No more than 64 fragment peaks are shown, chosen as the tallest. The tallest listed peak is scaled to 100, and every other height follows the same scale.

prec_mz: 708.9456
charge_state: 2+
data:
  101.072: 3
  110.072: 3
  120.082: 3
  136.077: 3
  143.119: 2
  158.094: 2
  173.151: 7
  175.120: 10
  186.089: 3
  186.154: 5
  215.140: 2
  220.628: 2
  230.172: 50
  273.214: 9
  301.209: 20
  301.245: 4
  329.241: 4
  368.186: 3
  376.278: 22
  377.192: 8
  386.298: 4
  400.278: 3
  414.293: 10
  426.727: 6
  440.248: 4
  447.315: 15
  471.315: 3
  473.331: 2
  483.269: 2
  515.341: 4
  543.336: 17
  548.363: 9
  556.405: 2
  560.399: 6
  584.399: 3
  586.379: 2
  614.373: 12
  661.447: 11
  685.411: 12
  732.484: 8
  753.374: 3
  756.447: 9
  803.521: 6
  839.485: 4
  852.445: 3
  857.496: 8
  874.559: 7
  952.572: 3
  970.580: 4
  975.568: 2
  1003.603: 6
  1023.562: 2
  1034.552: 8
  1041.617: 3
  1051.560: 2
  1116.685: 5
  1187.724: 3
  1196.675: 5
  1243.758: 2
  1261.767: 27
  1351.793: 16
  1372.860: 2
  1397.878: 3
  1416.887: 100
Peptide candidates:
#1 (tmt)-ALEAAATLAK(tmt), probability 0.99
Molecular formula: C58[13C]8H115N13[15N]2O18
Precursor error: +0.9 ppm
Matched intensity: 67%
Bonds covered: 9 of 9
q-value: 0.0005
Organism: Cupriavidus necator
Neutral mass: 1415.877 Da
Marked peaks: 230.172 is cleaved tag | 273.214 is a(1) | 301.209 is b(1) | 376.278 is y(1) | 386.298 is a(2) | 414.293 is b(2) | 447.315 is y(2) | 515.341 is a(3) | 543.336 is b(3) | 560.399 is y(3) | 586.379 is a(4) | 614.373 is b(4) | 661.447 is y(4) | 685.411 is b(5) | 732.484 is y(5) | 756.447 is b(6) | 803.521 is y(6) | 839.485 is b(7)-H2O | 857.496 is b(7) | 874.559 is y(7) | 952.572 is b(8)-H2O | 970.580 is b(8) | 1003.603 is y(8) | 1041.617 is b(9) | 1116.685 is y(9) | 1416.887 is prec

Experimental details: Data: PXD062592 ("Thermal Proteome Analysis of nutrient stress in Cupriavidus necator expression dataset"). organism=Cupriavidus necator H16. The sample: strain: H16; material: cells. Enzymatic digestion was performed using trypsin. MS instrument: Q Exactive. The software merged each recognised isotope cluster into one peak at charge 1.